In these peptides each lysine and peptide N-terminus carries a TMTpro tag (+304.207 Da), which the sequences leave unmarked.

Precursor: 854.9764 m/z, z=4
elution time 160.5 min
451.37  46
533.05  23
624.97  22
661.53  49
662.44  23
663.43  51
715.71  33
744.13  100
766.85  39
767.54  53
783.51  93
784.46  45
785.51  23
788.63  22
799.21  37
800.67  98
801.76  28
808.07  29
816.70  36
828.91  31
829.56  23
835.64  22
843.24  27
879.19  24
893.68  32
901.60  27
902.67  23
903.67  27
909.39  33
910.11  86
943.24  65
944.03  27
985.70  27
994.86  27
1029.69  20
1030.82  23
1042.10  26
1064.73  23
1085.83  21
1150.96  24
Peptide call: LASVLLYSDYGIGEVPVEPLDVPLPSTIR
Match probability: 0.90
Calculated mass: 3415.8815 Da
Precursor mass error: -1.5 ppm
Intensity explained: 33%
Bonds covered: 8 of 28
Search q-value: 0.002
Protein: Bifunctional coenzyme A synthase (COASY, Q13057)
Protein positions: 147-175
Precursor neutral mass: 3415.876 Da
Peak assignments: y7 783.51 | y14^2 766.85 | y15^2 816.70 | y17^2 909.39 | y19^2 994.86 | b5 788.63 | b6 901.60 | b7 1064.73 | b7^2 533.05 | b14^2 893.68 | b15^2 943.24 | y19-H2O^2 985.70 | y7 13C 784.46

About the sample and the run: The material is from Homo sapiens. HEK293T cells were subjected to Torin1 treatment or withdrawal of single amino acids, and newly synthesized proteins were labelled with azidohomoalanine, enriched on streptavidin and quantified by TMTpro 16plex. Conditions of this sample: strain: HEK293T; material: cultured cells; extract: AHA-labelled newly synthesized proteins, streptavidin enrichment. Enzyme used for proteolysis: trypsin. These are CID spectra acquired on Orbitrap Fusion Lumos. MS2 resolution: low (0.5 m/z tolerance).